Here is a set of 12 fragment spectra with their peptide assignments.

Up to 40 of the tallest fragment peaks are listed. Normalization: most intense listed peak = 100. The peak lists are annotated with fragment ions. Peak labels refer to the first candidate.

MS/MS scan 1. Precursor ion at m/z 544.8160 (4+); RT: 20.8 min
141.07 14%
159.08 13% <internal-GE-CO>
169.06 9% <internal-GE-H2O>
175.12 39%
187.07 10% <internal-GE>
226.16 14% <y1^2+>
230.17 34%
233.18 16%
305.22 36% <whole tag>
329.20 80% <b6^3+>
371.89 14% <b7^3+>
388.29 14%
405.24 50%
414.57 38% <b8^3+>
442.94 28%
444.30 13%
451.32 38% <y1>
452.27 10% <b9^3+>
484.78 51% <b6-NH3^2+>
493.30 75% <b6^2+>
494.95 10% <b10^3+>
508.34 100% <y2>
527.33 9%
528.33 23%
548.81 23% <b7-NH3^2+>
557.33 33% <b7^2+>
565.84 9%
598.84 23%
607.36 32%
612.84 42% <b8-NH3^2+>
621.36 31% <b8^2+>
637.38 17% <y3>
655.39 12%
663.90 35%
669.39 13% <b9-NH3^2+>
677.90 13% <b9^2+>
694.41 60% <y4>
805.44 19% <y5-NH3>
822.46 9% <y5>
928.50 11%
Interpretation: (tmtpro)-VGRRPDQQLQGEGK(tmtpro) (0.99)
Chemical formula: C80[13C]14H160N26[15N]4O28
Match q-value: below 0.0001
Neutral mass: 2175.235 Da

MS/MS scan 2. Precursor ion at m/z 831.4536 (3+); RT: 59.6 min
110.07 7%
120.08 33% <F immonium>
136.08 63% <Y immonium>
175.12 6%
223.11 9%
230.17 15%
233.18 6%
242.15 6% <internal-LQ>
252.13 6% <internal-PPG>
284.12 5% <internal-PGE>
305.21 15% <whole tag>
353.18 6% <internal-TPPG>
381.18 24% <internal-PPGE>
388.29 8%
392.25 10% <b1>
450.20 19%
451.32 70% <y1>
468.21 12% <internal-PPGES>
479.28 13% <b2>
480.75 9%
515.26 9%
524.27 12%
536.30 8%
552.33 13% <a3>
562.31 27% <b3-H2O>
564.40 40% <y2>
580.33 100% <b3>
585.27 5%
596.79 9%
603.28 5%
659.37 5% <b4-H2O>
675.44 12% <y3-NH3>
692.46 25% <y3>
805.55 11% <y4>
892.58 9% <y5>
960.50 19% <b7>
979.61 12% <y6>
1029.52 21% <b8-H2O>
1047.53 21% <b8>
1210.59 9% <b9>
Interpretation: (tmtpro)-SSTPPGESYFGVSSLQLK(tmtpro) (0.99)
Chemical formula: C100[13C]14H180N22[15N]4O35
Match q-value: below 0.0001
Neutral mass: 2491.339 Da

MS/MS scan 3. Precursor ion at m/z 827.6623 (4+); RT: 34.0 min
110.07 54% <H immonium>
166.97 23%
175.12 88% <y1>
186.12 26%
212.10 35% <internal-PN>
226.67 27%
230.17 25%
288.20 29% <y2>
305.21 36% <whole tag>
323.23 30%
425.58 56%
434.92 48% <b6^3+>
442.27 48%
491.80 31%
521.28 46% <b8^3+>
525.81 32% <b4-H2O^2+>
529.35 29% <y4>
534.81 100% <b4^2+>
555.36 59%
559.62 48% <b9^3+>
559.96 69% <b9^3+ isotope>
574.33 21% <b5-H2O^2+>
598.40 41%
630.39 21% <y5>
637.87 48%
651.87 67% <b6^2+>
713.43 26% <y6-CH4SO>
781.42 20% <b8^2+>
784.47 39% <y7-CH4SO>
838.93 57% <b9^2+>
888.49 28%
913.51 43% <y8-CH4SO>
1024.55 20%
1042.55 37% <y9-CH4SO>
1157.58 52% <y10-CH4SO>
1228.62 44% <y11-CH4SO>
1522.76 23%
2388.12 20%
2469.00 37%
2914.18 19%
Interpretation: (tmtpro)-EK(tmtpro)DSPHMQDPNQADEEAM(ox)TQIIR (0.90)
Chemical formula: C125[13C]14H225N35[15N]4O49S2
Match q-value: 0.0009
Neutral mass: 3306.620 Da

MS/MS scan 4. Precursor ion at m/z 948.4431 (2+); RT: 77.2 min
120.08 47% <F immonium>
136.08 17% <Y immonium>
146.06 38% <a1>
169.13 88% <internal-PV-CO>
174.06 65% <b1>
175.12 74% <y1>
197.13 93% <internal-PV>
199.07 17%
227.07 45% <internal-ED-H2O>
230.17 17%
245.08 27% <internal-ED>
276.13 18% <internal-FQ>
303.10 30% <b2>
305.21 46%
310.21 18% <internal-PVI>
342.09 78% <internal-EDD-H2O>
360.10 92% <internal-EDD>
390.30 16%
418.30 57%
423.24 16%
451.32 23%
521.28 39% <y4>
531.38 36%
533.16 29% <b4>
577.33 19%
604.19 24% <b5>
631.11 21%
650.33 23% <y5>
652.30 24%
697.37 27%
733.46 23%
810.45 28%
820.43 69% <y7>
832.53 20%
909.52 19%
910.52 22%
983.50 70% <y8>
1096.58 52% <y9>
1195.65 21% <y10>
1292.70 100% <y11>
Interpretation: (ac)-MEDDAPVIYGLEFQAR (0.99)
Chemical formula: C84H126N20O28S
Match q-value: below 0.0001
Neutral mass: 1894.872 Da

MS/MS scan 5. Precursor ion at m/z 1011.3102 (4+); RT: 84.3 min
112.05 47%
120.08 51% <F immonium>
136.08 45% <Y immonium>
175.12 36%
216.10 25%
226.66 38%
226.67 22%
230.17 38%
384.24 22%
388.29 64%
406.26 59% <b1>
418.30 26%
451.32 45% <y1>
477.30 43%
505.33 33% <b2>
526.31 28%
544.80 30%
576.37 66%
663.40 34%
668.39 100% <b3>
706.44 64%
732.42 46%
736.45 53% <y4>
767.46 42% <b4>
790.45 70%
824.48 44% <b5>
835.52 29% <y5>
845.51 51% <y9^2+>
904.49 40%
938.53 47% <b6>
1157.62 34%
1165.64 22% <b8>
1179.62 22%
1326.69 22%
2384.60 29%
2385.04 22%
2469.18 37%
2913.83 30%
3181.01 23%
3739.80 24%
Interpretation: (tmtpro)-TVYVGNLNSQTTTADQLLEFFK(tmtpro)QVGEVK(tmtpro) (0.90)
Chemical formula: C164[13C]21H296N38[15N]6O55
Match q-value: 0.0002
Neutral mass: 4041.212 Da

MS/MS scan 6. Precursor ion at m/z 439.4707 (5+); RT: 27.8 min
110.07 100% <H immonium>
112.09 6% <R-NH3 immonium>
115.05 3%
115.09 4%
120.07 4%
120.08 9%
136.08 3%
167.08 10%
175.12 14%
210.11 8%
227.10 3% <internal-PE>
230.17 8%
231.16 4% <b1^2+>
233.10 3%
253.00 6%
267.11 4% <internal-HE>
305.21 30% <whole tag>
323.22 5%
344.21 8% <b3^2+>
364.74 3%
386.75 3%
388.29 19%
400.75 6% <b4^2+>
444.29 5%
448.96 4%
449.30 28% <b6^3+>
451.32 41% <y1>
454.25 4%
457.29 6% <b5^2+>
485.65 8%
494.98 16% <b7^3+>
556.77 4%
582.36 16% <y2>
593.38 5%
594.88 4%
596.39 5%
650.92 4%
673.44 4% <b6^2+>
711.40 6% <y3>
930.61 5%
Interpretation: (tmtpro)-RPEILK(tmtpro)HEMK(tmtpro) (0.99)
Chemical formula: C80[13C]21H172N20[15N]6O24S
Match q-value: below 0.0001
Neutral mass: 2192.317 Da

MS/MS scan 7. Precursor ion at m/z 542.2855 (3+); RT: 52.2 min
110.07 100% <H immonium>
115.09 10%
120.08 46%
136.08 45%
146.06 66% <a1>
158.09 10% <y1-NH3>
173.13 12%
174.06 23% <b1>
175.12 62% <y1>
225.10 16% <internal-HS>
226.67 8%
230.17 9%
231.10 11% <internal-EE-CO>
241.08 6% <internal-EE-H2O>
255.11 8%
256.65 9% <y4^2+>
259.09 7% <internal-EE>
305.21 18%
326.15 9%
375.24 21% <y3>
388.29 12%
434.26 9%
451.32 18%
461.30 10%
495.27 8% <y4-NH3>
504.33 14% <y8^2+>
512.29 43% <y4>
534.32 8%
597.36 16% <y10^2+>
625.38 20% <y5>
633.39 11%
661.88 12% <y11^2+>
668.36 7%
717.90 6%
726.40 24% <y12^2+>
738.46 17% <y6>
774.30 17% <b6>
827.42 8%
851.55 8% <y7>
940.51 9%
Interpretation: (ac)-MEEADRILIHSLR (0.99)
Chemical formula: C69H117N21O22S
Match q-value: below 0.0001
Neutral mass: 1623.835 Da

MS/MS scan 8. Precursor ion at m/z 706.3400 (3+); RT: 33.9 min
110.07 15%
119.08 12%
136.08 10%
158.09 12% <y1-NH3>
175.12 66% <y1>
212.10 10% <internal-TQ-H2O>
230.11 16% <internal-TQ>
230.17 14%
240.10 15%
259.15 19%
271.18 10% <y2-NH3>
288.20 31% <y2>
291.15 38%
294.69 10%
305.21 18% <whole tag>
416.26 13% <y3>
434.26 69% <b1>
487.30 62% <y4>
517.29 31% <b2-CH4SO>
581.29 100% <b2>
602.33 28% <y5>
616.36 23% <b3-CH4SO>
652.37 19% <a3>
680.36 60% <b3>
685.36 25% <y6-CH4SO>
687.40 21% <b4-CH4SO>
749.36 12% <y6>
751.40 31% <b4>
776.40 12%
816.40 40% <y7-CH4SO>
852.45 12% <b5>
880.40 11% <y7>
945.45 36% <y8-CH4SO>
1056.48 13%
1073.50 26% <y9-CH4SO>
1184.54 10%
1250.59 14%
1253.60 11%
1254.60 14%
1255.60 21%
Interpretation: (tmtpro)-EM(ox)VATQQEMM(ox)DAQLR (0.90) or (tmtpro)-EM(ox)VATQQEM(ox)MDAQLR (0.05)
The doubt is over which residue is modified.
Chemical formula: C79[13C]7H146N22[15N]2O31S3
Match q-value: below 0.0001
Neutral mass: 2115.998 Da

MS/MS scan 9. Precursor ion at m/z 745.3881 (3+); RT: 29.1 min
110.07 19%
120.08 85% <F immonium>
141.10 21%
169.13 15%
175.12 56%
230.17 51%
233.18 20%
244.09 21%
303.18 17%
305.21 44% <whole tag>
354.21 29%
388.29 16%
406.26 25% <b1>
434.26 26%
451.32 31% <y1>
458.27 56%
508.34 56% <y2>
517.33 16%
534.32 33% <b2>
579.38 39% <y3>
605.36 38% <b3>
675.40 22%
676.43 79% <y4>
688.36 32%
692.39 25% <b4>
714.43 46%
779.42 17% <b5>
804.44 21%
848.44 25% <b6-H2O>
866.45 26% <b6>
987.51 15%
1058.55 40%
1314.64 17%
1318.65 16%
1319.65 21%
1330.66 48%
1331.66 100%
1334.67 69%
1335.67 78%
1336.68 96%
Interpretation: (tmtpro)-TQASSSFQDSSQPAGK(tmtpro) (0.99)
Chemical formula: C82[13C]14H154N22[15N]4O34
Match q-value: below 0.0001
Neutral mass: 2233.142 Da

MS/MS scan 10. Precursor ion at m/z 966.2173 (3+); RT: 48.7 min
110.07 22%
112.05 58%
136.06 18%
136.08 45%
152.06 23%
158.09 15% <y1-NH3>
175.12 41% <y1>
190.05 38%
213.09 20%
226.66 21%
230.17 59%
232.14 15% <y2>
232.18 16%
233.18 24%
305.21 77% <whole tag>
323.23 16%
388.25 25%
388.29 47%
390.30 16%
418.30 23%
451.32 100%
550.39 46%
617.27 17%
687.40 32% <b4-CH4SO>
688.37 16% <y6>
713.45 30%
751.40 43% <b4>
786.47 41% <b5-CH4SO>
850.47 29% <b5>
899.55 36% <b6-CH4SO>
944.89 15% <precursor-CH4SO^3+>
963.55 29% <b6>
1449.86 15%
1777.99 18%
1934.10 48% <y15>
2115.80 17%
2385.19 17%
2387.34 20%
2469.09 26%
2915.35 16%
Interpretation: (tmtpro)-M(ox)GLEVIPVTSTTNK(tmtpro)ITVQQGR (0.90)
Chemical formula: C113[13C]14H220N30[15N]4O39S
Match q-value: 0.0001
Neutral mass: 2895.630 Da

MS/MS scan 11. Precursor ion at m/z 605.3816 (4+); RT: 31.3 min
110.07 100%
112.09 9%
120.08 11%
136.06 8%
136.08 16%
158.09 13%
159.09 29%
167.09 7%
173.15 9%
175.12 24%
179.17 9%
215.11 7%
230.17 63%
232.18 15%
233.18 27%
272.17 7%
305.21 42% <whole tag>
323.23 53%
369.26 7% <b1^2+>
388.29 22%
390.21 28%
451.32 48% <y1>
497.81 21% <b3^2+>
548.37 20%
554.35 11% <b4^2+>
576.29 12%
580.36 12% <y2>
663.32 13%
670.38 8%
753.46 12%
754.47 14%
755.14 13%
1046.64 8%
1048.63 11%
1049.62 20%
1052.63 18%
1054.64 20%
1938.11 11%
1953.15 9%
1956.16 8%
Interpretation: (tmtpro)-K(tmtpro)QEIVAEK(tmtpro)EK(tmtpro) (0.90)
Chemical formula: C84[13C]28H192N18[15N]8O30
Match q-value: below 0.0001
Neutral mass: 2417.497 Da

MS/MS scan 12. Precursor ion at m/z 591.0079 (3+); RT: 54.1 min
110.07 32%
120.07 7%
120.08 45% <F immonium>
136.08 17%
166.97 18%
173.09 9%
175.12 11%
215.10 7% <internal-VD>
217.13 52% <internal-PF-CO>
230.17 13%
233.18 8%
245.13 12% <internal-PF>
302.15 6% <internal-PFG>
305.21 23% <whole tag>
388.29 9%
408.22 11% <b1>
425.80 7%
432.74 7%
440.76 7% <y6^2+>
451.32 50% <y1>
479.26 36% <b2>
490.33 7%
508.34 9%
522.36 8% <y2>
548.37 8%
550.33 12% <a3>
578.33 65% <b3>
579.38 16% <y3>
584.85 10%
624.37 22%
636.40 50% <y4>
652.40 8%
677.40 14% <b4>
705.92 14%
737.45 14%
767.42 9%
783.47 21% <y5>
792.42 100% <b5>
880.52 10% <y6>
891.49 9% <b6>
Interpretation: (tmtpro)-CAVVDVPFGGAK(tmtpro) (0.99)
Chemical formula: C68[13C]14H133N15[15N]4O21S
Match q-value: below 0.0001
Neutral mass: 1770.002 Da

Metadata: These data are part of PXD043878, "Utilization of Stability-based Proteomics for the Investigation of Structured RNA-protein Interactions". The sample was prepared from Homo sapiens. Sample conditions: strain: LNCaP; material: nuclear lysate. Peptides were produced with trypsin as the protease. Instrument: Orbitrap Exploris 480 (fragmentation by HCD).